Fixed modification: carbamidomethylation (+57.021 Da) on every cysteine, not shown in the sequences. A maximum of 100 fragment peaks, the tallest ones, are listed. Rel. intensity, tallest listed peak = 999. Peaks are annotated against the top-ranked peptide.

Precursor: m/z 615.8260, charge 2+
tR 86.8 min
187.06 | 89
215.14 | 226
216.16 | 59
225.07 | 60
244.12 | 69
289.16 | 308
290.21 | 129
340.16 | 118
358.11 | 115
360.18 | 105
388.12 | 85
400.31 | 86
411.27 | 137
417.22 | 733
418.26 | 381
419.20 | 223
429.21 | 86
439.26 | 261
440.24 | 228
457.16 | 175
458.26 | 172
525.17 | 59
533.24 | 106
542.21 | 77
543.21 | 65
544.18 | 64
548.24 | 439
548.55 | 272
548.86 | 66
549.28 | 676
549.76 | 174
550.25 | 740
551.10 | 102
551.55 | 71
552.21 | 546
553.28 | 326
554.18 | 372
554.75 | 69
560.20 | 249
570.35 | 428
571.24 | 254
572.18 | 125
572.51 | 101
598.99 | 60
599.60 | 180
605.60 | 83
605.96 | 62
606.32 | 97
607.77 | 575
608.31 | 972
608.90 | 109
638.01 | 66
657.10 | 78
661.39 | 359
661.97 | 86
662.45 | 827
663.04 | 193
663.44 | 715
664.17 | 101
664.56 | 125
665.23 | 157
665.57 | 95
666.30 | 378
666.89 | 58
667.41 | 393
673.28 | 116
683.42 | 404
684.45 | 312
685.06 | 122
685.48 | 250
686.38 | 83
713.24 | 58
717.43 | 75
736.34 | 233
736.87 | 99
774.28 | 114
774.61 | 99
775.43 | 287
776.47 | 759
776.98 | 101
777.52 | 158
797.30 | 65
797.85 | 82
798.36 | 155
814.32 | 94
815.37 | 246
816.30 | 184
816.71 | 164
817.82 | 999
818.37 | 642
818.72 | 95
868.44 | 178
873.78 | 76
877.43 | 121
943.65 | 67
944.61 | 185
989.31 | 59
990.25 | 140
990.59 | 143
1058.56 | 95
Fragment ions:
289.16 → y2
417.22 → y3
548.24 → y4
661.39 → y5
551.55 → y9^2
358.11 → b3
457.16 → b4
570.35 → b5
683.42 → b6
225.07 → b2-H2O
340.16 → b3-H2O
439.26 → b4-H2O
215.14 → a2
429.21 → a4
Likeliest peptide: ELDVLLMQNR (99%)
Chemical formula: C52H91N15O17S
Monoisotopic mass: 1229.6438 Da
Precursor mass error: -5.2 ppm
Explained intensity: 17%
Backbone bonds with an ion: 7 of 9
Protein's organism: Prymnesium parvum
Measured neutral mass: 1229.637 Da
Residues whose order the peaks leave open: L2-D3, N9-R10

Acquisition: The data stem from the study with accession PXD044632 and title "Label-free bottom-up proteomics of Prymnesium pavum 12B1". Origin (species): Prymnesium parvum. Sample details: strain: 12B1; material: lyophilized cell pellet; extract: tryptic peptides (urea/SDS lysate). Digestion was done with trypsin. Instrument: Orbitrap Fusion (fragmentation by CID). The fragment scans are low resolution (about ±0.5 m/z).